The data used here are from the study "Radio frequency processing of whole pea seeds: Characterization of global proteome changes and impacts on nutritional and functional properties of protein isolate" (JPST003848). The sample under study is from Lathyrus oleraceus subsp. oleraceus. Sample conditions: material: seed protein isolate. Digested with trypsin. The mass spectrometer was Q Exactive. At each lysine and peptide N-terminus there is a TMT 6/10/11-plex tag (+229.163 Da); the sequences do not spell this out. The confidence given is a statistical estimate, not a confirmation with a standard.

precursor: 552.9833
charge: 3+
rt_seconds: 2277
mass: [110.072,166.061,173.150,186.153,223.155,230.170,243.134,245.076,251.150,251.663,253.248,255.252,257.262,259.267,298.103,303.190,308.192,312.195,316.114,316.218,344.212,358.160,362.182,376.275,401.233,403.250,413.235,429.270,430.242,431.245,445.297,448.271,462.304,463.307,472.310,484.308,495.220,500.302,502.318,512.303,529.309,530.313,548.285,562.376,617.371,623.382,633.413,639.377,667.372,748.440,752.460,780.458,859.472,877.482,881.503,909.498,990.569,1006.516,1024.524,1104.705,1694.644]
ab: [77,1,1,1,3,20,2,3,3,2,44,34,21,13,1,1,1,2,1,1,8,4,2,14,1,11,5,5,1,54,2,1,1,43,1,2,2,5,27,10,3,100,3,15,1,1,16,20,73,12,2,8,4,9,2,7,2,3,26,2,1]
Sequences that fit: {"NSVHLEDAVSK": "99%"}
Modified residues: only the fixed ones
Elemental formula: C66[13C]8H123N17[15N]2O23
Mass error: +2.0 ppm
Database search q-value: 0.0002
Protein match: Annexin (KIW84_056064, A0A9D4WX61)
Residues: 287-297
Assignments: {"y1 +K": 376.275, "y2 +S": 463.307, "y3 +V": 562.376, "y4 +A": 633.413, "y5 +D": 748.440, "y6 +E": 877.482, "y7 +L": 990.569, "b1 +N": 344.212, "b2 +S": 431.245, "b3 +V": 530.313, "b4 +H": 667.372, "b5 +L": 780.458, "b6 +E": 909.498, "b7 +D": 1024.524, "b8 2+ +A": 548.285, "y2-H2O": 445.297, "y2-H2O 2+": 223.155, "y6-H2O": 859.472, "y6-H2O 2+": 430.242, "b2-H2O": 413.235, "b3-H2O": 512.303, "b7-H2O": 1006.516, "a1": 316.218, "a2": 403.250, "a3": 502.318, "a4": 639.377, "a5": 752.460, "a6": 881.503, "int LE": 243.134, "int ED": 245.076, "int HL": 251.150, "int EDA-H2O": 298.103, "int EDA": 316.114, "int LED": 358.160, "int HLED": 495.220, "immonium H": 110.072, "tag ion": 230.170}